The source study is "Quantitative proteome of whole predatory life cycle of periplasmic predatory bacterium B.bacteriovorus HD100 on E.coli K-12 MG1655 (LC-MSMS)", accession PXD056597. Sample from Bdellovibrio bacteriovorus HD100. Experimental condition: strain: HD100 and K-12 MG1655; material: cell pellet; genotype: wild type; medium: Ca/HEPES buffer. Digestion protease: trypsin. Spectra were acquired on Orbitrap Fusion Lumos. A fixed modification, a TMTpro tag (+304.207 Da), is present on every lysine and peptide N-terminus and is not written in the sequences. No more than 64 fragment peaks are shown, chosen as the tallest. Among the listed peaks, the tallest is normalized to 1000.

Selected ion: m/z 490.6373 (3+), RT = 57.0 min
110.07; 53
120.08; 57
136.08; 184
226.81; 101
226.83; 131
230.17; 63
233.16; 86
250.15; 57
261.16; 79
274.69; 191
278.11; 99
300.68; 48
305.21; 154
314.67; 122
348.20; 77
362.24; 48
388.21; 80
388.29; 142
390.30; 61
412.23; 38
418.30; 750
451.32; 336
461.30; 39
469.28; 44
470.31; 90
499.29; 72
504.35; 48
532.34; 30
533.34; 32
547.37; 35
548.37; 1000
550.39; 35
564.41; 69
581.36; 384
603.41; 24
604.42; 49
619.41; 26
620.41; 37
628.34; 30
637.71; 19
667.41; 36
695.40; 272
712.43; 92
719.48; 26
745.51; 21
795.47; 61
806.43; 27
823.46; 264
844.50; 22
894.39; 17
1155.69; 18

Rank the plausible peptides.
LYNQVPK
Chance of being right: 99%

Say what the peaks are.
mz,ion
451.32,y1
548.37,y2
274.69,y2(2+)
418.30,b1
581.36,b2
695.40,b3
823.46,b4
806.43,b4-17
390.30,a1
667.41,a3
795.47,a4
278.11,int. YN
136.08,immonium Y
305.21,intact tag

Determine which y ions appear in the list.
y1 and y2.